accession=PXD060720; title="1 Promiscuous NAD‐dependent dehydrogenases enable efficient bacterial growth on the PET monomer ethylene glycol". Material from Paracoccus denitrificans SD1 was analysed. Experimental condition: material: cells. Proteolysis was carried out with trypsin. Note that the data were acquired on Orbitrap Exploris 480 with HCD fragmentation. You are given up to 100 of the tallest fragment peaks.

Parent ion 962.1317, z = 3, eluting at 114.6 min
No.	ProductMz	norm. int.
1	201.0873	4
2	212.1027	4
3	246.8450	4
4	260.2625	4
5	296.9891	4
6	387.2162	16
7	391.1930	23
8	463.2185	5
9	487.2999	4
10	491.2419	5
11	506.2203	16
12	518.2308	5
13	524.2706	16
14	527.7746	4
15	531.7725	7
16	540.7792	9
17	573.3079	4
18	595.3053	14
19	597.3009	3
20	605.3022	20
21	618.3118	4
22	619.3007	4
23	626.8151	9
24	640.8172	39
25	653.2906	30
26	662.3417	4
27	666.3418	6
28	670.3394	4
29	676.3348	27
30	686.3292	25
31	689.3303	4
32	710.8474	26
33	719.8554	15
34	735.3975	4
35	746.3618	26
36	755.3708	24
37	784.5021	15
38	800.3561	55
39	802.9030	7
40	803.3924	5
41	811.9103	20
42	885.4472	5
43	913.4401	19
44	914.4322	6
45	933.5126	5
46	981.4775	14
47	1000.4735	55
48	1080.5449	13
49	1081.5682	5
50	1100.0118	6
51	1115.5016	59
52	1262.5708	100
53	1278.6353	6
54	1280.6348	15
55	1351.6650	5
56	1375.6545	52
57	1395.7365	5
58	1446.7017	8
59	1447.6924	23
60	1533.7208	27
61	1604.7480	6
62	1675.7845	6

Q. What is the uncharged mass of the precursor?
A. The neutral mass is 2883.373 Da, from (m/z − 1.00728) × 3.

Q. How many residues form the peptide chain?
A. It has 26 residues.

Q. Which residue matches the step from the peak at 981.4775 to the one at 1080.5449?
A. A difference of 99.0674 is observed; it matches valine (V), residue mass 99.0684.

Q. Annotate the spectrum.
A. 201.0873 = int EA | 391.1930 = y3 | 463.2185 = int LFDS | 491.2419 = b9²⁺ | 506.2203 = y4 | 524.2706 = int PPTVE | 531.7725 = b10-H2O²⁺ | 540.7792 = b10²⁺ | 595.3053 = int PPTVEA | 605.3022 = b11²⁺ | 640.8172 = b12²⁺ | 653.2906 = y5 | 676.3348 = b13²⁺ | 686.3292 = b6 | 710.8474 = b14-H2O²⁺ | 719.8554 = b14²⁺ | 746.3618 = b15-H2O²⁺ | 755.3708 = b15²⁺ | 800.3561 = y6 | 802.9030 = b16-H2O²⁺ | 803.3924 = b16-NH3²⁺ | 811.9103 = b16²⁺ | 885.4472 = b17²⁺ | 913.4401 = y7 | 981.4775 = b9 | 1000.4735 = y8 | 1080.5449 = b10 | 1115.5016 = y9 | 1262.5708 = y10 | 1280.6348 = b12 | 1351.6650 = b13 | 1375.6545 = y11 | 1446.7017 = y12 | 1533.7208 = y13 | 1604.7480 = y14 | 1675.7845 = y15

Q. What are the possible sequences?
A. VM[+15.9949]RPGEPPTVEAASALFDSLFFDSER [0.95]; VMRP[+15.9949]GEPPTVEAASALFDSLFFDSER [0.05]

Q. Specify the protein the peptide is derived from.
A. DNA-directed RNA polymerase subunit beta (rpoB, A1B015), residues 393 to 418.